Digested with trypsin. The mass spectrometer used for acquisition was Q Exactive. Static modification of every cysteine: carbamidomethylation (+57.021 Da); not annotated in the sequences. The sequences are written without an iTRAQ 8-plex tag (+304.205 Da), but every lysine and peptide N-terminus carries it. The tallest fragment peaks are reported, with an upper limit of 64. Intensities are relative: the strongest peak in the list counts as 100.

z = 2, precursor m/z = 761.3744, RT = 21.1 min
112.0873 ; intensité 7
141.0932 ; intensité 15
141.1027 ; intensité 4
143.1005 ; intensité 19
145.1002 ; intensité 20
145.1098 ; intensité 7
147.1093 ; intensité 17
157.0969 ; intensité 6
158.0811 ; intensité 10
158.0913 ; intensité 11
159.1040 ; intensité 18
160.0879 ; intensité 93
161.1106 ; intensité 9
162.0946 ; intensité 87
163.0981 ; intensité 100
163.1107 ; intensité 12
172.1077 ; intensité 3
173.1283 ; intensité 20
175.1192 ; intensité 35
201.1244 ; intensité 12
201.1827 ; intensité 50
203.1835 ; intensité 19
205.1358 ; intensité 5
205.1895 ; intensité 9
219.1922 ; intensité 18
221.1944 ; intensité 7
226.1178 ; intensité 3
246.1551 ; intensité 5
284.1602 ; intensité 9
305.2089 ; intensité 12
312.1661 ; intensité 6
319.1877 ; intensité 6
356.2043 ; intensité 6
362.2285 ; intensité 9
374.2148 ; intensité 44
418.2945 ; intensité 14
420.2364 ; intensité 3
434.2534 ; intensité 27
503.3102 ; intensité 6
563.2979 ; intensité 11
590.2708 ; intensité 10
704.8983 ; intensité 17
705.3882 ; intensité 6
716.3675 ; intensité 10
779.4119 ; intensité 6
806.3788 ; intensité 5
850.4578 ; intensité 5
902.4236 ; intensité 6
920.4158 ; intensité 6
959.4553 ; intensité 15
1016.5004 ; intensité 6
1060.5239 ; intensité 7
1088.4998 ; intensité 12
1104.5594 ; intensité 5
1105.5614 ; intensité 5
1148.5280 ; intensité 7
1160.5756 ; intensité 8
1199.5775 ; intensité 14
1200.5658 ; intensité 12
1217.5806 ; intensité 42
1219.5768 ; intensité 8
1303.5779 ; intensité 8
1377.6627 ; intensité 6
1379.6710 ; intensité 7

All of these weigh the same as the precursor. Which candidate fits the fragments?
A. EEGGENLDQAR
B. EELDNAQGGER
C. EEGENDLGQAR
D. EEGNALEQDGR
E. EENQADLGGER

EEGGENLDQAR, option A.

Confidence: very high, 99%
What each peak is: immonium R-17 at 112.0873 | y1-17 at 158.0913 | y1 at 175.1192 | y2 at 246.1551 | y3-18 at 356.2043 | y3 at 374.2148 | b1 at 434.2534 | b2 at 563.2979 | y6 at 716.3675 | b5 at 806.3788 | y8 at 902.4236 | b6 at 920.4158 | y9 at 959.4553 | b7-17 at 1016.5004 | y10 at 1088.4998 | b8 at 1148.5280